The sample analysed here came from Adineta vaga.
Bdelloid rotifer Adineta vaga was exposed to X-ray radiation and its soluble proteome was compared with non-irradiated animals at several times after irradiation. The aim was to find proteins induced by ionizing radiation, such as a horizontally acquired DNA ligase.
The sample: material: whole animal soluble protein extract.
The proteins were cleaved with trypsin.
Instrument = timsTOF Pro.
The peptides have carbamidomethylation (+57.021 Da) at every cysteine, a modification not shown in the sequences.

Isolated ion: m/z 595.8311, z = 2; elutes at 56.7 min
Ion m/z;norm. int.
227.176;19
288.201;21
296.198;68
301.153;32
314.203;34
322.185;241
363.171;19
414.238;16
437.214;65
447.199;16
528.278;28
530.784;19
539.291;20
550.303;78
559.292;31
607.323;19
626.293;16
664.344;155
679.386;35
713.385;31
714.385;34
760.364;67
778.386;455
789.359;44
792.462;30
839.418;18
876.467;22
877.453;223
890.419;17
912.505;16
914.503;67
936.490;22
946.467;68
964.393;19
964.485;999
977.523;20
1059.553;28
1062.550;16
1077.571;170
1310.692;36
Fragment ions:
227.18,b2
296.20,b3-H2O
301.15,SVN internal
314.20,b3
322.19,y2
414.24,LSVN internal
437.21,y3
530.78,y9-NH3++
539.29,y9++
550.30,y4
664.34,y5
760.36,y6-H2O
778.39,y6
877.45,y7
946.47,y8-H2O
964.49,y8
1059.55,y9-H2O
1077.57,y9
Call: ILSVNNIDFR
Confidence: almost certain
Not ruled out: none
Mods: none
Theoretical neutral mass: 1189.6455 Da
Mass error: +1.8 ppm
Matched intensity: 83%
Bond coverage: 8 of 9
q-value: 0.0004
Residues the ladder does not order: F9-R10